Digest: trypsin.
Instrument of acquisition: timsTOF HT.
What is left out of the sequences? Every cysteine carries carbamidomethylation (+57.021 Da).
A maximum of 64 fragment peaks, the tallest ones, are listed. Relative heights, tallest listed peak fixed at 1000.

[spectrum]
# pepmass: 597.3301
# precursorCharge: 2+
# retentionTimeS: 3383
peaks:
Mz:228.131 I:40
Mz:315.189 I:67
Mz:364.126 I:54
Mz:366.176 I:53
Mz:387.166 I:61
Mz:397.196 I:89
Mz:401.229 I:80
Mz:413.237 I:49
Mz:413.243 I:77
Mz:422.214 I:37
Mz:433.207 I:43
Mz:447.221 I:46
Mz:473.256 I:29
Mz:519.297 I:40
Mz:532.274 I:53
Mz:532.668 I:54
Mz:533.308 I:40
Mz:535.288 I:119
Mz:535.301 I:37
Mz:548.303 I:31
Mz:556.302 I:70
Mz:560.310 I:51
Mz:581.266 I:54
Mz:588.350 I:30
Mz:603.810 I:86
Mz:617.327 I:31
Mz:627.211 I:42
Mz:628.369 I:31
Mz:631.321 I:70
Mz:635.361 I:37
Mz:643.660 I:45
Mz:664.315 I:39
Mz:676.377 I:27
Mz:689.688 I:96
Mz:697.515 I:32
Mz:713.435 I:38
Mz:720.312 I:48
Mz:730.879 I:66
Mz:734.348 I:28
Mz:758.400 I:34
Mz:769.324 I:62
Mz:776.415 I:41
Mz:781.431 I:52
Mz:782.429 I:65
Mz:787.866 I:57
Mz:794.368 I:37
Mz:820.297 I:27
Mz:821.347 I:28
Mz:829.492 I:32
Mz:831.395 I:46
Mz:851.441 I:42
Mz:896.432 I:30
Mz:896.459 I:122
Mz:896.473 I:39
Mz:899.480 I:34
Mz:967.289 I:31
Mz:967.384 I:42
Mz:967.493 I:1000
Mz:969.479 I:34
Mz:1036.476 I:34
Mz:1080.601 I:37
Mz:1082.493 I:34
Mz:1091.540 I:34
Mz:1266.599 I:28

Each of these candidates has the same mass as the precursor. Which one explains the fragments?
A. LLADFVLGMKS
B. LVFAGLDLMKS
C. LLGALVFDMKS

A = LLADFVLGMKS. Matches (b and y ions) = 8 for A, 1 for B and 2 for C.

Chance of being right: 99%
Annotated peaks:
* 413.237 = b4
* 422.214 = y4
* 433.207 = int(ADFV)
* 532.274 = y10-NH3++
* 535.288 = y5
* 560.310 = b5
* 617.327 = y6-NH3
* 781.431 = y7
* 829.492 = b8
* 896.459 = y8
* 967.493 = y9